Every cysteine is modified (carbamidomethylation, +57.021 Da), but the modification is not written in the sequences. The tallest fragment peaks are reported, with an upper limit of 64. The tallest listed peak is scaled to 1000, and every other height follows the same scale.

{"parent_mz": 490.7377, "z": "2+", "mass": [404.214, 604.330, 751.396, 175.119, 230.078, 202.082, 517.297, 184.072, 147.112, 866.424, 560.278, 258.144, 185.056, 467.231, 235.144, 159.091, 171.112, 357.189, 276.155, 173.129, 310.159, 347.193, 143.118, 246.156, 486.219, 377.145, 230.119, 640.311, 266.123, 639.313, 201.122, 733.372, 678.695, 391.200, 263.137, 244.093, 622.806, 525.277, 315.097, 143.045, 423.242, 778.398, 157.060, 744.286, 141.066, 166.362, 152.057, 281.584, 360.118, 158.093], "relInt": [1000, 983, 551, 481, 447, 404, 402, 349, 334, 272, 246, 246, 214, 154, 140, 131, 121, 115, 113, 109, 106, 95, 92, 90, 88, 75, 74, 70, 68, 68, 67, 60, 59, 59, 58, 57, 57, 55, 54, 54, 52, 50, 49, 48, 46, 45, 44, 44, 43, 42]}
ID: NDFSIGAEK (confident)
Modified residues: none; Calculated monoisotopic mass: 979.4611 Da; Precursor error: -0.2 ppm; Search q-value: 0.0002; Precursor neutral mass: 979.461 Da; Residues whose order the peaks leave open: none
Marked peaks:
int. IG-CO	143.118
y1	147.112
int. IG	171.112
int. SI-CO	173.129
int. SI	201.122
a2	202.082
b2	230.078
y2-H2O	258.144
y2	276.155
y3	347.193
b3-NH3	360.118
b3	377.145
y4	404.214
y5	517.297
y6	604.330
y7	751.396
y8	866.424

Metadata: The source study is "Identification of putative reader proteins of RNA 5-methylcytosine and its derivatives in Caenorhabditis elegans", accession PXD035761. Sample source (organism): Caenorhabditis elegans. For digestion, trypsin was used. Acquired on Q Exactive. Fragment peaks have been charge-reduced to 1+ wherever their charge could be determined.